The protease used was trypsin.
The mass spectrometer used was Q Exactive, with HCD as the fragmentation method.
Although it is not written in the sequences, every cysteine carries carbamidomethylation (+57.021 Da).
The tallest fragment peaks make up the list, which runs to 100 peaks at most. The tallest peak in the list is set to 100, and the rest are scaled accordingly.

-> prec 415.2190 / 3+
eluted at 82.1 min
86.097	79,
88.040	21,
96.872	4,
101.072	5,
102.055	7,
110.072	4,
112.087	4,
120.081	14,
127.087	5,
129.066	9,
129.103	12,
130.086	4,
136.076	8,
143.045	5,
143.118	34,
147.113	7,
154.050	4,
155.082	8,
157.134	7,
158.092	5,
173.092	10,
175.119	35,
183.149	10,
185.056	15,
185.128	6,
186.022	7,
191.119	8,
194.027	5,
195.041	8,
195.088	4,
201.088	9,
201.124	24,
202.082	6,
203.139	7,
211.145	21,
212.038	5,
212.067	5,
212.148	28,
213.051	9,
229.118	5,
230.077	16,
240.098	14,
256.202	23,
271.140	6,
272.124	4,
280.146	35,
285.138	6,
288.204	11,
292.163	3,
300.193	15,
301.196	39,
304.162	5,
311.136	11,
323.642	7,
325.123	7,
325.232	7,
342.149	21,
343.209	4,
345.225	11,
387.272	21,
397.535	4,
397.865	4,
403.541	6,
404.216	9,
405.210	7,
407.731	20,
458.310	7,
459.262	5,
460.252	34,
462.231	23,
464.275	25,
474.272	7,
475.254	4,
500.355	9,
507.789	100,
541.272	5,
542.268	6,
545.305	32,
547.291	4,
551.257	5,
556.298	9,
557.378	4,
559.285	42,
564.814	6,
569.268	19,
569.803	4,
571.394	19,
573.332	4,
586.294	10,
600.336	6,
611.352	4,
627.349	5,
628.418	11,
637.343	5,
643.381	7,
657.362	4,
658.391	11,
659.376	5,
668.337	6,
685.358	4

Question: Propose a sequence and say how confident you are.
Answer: DNSLRVPGTER
Est. probability: 0.99

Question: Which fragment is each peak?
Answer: imm. L/I = 86.097, a1 = 88.040, imm. E = 102.055, imm. R-NH3 = 112.087, PG-CO internal = 127.087, PG internal = 155.082, y1-NH3 = 158.092, y1 = 175.119, SL internal = 201.124, a2 = 202.082, b2-H2O = 212.067, b2-NH3 = 213.051, b2 = 230.077, y5-H2O^2 = 271.140, y5^2 = 280.146, b5-NH3^2 = 285.138, y2 = 304.162, y3 = 405.210, y7^2 = 407.731, y4 = 462.231, y8^2 = 464.275, y9^2 = 507.789, y5-H2O = 541.272, y10-NH3^2 = 556.298, y5 = 559.285, y10^2 = 564.814, b5-NH3 = 569.268, b5 = 586.294, b6-NH3 = 668.337, b6 = 685.358

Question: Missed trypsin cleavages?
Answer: The count is 1, after R5.

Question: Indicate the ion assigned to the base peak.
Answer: What appears at m/z 507.789 is y9^2, namely the last 9 residues (SLRVPGTER), charge 2+.

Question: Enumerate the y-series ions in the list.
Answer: y1, y2, y3, y4, y5, y7, y8, y9 and y10.

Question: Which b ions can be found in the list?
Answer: b2, b5 and b6.